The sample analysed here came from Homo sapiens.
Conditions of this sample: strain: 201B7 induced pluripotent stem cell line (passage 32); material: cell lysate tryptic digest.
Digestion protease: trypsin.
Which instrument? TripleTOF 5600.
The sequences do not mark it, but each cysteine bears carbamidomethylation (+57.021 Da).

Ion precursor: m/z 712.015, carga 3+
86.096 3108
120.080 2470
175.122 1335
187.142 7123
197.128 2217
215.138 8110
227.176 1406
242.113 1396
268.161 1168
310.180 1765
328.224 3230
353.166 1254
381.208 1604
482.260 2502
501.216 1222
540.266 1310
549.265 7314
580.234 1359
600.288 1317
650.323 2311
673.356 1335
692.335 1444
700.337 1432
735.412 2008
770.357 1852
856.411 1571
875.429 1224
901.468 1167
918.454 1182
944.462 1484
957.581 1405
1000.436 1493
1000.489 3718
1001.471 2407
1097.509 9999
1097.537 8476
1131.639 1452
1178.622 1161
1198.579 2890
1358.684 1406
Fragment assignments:
- y2, 310.180
- y3, 381.208
- y4, 482.260
- y7, 856.411
- y9, 1000.489
- y10, 1097.537
- y10^2+, 549.265
- y11, 1198.579
- b2, 215.138
- b3, 328.224
- y10-H2O^2+, 540.266
- b2-H2O, 197.128
- a2, 187.142
- internal-II, 227.176
- internal-PGS, 242.113
- L/I immonium, 86.096
- F immonium, 120.080
Top candidate: TIIITCSFTPGSCTLTAYK (almost certain, 99%)
Mods: only the fixed ones
Elemental formula: C94H152N22O30S2
Organism: Homo sapiens
Neutral mass: 2133.023 Da
Order not fixed by the main ion series: T1-I2, I4-F8, G11-S12, C13-L15, Y18-K19